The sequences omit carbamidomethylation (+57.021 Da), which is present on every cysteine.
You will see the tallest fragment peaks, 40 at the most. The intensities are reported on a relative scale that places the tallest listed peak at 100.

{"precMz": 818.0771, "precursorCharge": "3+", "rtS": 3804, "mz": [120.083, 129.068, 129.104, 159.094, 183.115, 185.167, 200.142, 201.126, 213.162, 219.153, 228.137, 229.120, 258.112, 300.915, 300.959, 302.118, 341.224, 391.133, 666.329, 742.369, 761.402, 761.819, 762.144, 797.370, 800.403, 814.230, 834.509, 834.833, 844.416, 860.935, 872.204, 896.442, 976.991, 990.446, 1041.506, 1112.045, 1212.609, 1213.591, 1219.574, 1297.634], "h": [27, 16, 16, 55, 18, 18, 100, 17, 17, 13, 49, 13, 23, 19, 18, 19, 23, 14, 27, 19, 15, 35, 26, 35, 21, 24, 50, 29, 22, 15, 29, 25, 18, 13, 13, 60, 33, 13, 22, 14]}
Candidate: GAELEAAIAAMKDGEVVMFENTR
Chance of being right: 0.90
PTMs: none
Monoisotopic mass: 2451.1774 Da
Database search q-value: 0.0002
From protein: Phosphoglycerate kinase (pgk, A0AAW9JT32)
Taxon: Carnobacterium maltaromaticum
Observed mass: 2451.209 Da
Stretches of unproven order: G1-A2, A6-V16, F19-R23
Fragment ions: 120.083 = immonium F, 129.068 = b2, 258.112 = b3, 666.329 = y5, 797.370 = y6, 896.442 = y7, 976.991 = y18(2+), 1041.506 = y19(2+)

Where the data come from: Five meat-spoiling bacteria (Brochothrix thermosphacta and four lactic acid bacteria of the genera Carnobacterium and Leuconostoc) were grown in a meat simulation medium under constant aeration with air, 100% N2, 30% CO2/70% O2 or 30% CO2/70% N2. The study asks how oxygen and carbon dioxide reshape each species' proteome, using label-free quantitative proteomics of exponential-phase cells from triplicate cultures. Sample details: material: bacterial cells; medium: meat simulation medium; time: exponential growth phase. Digestion was done with trypsin. The mass spectrometer used was Q Exactive HF-X, with HCD as the fragmentation method.